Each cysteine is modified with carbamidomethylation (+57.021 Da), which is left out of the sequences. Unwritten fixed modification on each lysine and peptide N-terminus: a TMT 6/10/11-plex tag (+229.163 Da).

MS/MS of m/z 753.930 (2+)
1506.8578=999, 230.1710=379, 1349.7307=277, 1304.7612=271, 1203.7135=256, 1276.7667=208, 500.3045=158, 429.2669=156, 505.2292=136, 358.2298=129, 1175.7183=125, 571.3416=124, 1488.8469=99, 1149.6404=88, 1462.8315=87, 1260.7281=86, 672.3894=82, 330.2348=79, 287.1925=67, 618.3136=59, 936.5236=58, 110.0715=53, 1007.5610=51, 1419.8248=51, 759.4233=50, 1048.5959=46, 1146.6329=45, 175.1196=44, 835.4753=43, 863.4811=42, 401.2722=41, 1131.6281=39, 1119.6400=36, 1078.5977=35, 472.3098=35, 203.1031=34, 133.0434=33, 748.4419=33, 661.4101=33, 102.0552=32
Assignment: GAAAATSSKTPS
Chance of being right: 99%
Modifications: only the fixed ones | Elemental formula: C58[13C]8H113N15[15N]2O22 | Cleavages seen: 10 of 11 | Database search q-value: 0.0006 | Protein match: Leydig cell tumor 10 kDa protein homolog (C19orf53, Q9UNZ5) | Taxon: Homo sapiens | Precursor neutral mass: 1505.845 Da
Interpreted peaks:
m/z 203.1031: y2+
m/z 661.4101: y4+
m/z 748.4419: y5+
m/z 835.4753: y6+
m/z 936.5236: y7+
m/z 1007.5610: y8+
m/z 1078.5977: y9+
m/z 1149.6404: y10+
m/z 287.1925: b1+
m/z 358.2298: b2+
m/z 429.2669: b3+
m/z 500.3045: b4+
m/z 571.3416: b5+
m/z 672.3894: b6+
m/z 759.4233: b7+
m/z 1203.7135: b9+
m/z 1304.7612: b10+
m/z 1131.6281: y10-H2O+
m/z 330.2348: a2+
m/z 401.2722: a3+
m/z 472.3098: a4+
m/z 1175.7183: a9+
m/z 1276.7667: a10+
m/z 1506.8578: precursor+
m/z 230.1710: intact tag

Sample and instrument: This sample is of Homo sapiens origin. Proteolysis was carried out with trypsin. The instrument in this experiment was Q Exactive HF-X. The peak lists were processed by MaxQuant, which moves fragments of known charge to their 1+ m/z.